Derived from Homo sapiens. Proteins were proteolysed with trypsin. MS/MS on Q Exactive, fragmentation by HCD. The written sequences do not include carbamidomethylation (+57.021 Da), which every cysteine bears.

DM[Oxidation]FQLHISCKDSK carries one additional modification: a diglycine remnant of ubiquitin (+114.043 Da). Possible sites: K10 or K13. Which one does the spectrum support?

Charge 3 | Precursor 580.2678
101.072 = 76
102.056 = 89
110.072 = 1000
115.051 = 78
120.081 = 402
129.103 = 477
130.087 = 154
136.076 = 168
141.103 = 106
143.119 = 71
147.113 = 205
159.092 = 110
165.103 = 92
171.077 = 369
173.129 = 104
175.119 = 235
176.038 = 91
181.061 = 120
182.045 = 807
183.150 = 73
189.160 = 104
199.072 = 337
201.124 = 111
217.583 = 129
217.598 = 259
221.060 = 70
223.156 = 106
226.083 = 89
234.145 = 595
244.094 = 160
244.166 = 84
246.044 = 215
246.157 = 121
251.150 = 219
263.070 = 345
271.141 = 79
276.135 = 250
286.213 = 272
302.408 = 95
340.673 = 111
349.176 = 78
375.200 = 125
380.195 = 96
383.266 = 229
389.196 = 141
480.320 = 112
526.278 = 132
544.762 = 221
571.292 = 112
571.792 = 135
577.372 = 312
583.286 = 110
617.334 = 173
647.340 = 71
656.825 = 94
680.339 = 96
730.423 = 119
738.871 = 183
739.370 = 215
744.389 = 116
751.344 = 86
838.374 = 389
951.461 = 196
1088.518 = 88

There is a fit between y(1)+ at 147.113, y(2)+ at 234.145 and y(3)+ at 349.176 and K10, and none between y(1)+ at 147.113, y(2)+ at 234.145 and y(3)+ at 349.176 and K13. Site = K10; peptide = DM[Oxidation]FQLHISCK[GG]DSK.

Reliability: firm, 99%
Matched peaks:
147.113 y(1)+ +K
234.145 y(2)+ +S
349.176 y(3)+ +D
751.344 y(5)+ +CK[GG]
838.374 y(6)+ +S
951.461 y(7)+ +I
1088.518 y(8)+ +H
544.762 y(8)++
738.871 y(11)++ +FQL
263.070 b(2)+ +DM[Oxidation]
129.103 y(1)-H2O+
130.087 y(1)-NH3+
656.825 y(10)-NH3++
199.072 b(2)-CH4SO+
526.278 int FQLH
101.072 Imm-Q
110.072 Imm-H
120.081 Imm-F
739.370 y(11)++ 13C